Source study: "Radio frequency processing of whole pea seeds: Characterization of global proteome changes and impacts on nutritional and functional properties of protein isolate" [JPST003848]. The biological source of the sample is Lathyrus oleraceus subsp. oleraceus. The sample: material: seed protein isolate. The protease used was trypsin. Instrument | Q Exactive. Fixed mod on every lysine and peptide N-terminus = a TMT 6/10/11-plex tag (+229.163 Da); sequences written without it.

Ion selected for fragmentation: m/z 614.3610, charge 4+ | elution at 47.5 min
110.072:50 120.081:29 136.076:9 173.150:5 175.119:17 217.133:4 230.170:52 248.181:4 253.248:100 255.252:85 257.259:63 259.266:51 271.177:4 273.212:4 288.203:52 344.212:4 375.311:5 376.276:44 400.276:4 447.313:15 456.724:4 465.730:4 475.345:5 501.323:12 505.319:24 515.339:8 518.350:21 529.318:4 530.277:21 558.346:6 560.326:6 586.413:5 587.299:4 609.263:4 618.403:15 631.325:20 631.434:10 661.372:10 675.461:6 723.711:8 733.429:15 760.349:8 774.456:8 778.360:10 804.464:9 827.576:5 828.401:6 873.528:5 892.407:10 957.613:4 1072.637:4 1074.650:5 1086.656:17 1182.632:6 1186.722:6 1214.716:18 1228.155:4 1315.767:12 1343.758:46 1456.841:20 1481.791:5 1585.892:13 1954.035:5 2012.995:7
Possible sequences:
#1 KLQEEQELETHLAAK, probability 0.98
Formula: C100[13C]12H187N24[15N]3O33
Precursor error: +2.1 ppm
Intensity explained: 32%
Bond coverage: 10 of 14
Protein match: UBX domain-containing protein (KIW84_042067, A0A9D5AS47)
Location: 477-491
Organism: Pisum sativum
Neutral mass: 2453.415 Da
Residues the ladder does not order: K1-E4, T10-H11
Interpreted peaks: 230.170 is intact tag, 110.072 is immonium H, 1343.758 is b7, 376.276 is y1, 518.350 is y3, 1456.841 is b8, 1214.716 is b6, 1086.656 is b5, 447.313 is y2, 1585.892 is b9, 501.323 is y3-NH3, 1315.767 is a7, 631.434 is y4, 1186.722 is a6, 957.613 is b4